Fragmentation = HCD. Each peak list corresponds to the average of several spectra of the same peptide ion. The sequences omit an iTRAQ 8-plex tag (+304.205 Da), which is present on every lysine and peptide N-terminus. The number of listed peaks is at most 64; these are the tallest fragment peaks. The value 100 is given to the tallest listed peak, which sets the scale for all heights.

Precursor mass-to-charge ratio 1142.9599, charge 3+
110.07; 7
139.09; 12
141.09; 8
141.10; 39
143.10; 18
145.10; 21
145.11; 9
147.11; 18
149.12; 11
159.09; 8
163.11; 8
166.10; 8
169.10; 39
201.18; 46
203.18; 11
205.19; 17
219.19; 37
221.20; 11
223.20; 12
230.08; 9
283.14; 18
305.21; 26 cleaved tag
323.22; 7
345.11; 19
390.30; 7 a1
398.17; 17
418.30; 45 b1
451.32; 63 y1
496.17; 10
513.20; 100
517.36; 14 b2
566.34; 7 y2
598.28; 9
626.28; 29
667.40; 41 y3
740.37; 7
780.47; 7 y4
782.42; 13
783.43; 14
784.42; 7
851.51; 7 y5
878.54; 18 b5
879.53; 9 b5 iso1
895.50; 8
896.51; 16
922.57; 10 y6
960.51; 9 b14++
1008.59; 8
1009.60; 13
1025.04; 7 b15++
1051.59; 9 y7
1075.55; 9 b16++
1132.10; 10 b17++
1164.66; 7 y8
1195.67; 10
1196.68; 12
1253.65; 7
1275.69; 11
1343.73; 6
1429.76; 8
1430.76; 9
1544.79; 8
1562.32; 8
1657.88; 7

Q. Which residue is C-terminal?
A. K (lysine).

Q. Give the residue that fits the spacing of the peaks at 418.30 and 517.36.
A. The peaks are 99.06 apart, matching valine (V) with residue mass 99.07.

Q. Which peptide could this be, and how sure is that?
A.
- IVFVDVRPDTMNIDETLIEAAITDK - firm, 99%

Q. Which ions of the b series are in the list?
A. b1, b2, b5, b14, b15, b16 and b17.